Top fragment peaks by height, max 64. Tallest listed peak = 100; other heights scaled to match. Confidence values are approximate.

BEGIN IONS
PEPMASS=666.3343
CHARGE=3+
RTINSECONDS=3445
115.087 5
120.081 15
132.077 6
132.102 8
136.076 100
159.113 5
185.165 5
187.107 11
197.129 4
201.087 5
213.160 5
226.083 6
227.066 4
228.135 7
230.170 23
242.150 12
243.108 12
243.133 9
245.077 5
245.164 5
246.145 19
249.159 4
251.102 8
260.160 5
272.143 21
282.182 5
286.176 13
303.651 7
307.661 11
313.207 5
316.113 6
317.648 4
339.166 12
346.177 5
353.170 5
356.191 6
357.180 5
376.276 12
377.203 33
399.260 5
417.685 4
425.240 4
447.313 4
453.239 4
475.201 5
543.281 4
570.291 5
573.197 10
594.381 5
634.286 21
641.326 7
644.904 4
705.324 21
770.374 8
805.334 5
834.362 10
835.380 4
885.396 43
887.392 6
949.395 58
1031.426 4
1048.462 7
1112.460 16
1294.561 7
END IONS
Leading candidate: (+229.16)-M(+15.99)PC(+57.02)AEDYLSVVLNQL (firm, 98%)
Modified residues: a TMT 6/10/11-plex tag on the N-terminus, oxidation on M1 and carbamidomethylation on C3
Elemental formula: C84[13C]4H142N19[15N]O28S2
Monoisotopic mass: 1995.9848 Da
Precursor mass error: -1.9 ppm
Bond coverage: 8 of 14
Protein: Albumin (ALB, P02768)
Measured neutral mass: 1995.981 Da
Cleavage: one end was not made by the enzyme
Assignments:
132.102  y1
136.076  imm. Y
159.113  SV-CO internal
185.165  VL-CO internal
187.107  SV internal
201.087  AE internal
213.160  VL internal
227.066  ED-H2O internal
228.135  LN internal
230.170  intact tag
242.150  y2-H2O
243.108  NQ internal
243.133  y2-NH3
245.077  ED internal
260.160  y2
286.176  SVV internal
316.113  AED internal
356.191  y3-H2O
357.180  y3-NH3
377.203  b1
399.260  LSVV internal
570.291  b3-CH4SO
573.197  PC(+57.02)AED internal
634.286  b3
641.326  b4-CH4SO
705.324  b4
770.374  b5-CH4SO
834.362  b5
885.396  b6-CH4SO
949.395  b6
1048.462  b7-CH4SO
1112.460  b7
1294.561  b9-H2O

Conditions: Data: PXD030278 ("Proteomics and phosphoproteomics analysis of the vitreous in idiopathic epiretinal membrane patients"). Biological source: Homo sapiens. Sample conditions: material: vitreous humor. The protein sample was treated with trypsin for digestion. Measured on Orbitrap Exploris 480 (HCD).